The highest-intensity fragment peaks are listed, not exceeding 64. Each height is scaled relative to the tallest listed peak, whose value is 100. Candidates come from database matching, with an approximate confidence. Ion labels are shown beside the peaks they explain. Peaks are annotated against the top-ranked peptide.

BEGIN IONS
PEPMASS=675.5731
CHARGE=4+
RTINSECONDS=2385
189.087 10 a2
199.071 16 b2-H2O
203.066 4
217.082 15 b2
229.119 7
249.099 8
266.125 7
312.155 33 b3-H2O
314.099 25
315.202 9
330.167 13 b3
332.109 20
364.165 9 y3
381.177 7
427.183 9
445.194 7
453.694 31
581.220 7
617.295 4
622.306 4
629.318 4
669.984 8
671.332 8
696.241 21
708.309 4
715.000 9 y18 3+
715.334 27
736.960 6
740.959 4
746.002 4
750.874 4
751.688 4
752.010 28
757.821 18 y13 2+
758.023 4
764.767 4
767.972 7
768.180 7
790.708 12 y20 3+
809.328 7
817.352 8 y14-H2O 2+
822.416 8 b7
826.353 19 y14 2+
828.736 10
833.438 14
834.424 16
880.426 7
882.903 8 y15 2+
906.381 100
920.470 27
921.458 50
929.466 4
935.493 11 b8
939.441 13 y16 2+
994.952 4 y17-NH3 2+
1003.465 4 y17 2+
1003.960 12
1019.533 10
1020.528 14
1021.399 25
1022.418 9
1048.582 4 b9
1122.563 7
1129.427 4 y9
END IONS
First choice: DTLVQHQIIHTGARPYEC(cam)SEC(cam)GK
Estimated confidence: 0.90
Modified residues: carbamidomethylation on C18 and carbamidomethylation on C21
Chemical formula: C113H179N35O38S2
Theoretical neutral mass: 2698.2592 Da
Cleavages seen: 10 of 22
Protein match: Zinc finger protein 304 (ZNF304, Q9HCX3)
Residues: 460-482
Measured neutral mass: 2698.263 Da
Likely co-fragmented peptide: ESLDPIDC(cam)NC(cam)K (2+), giving b4 445.194, y4 581.220, y5 696.241, y6 809.328, y7 906.381

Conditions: Sample species: Homo sapiens. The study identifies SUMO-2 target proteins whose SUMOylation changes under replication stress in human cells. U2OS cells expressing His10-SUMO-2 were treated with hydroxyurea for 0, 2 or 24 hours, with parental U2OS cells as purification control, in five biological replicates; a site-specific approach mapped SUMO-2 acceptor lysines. Proteins were cut into peptides with trypsin. Fragment ions were generated by HCD.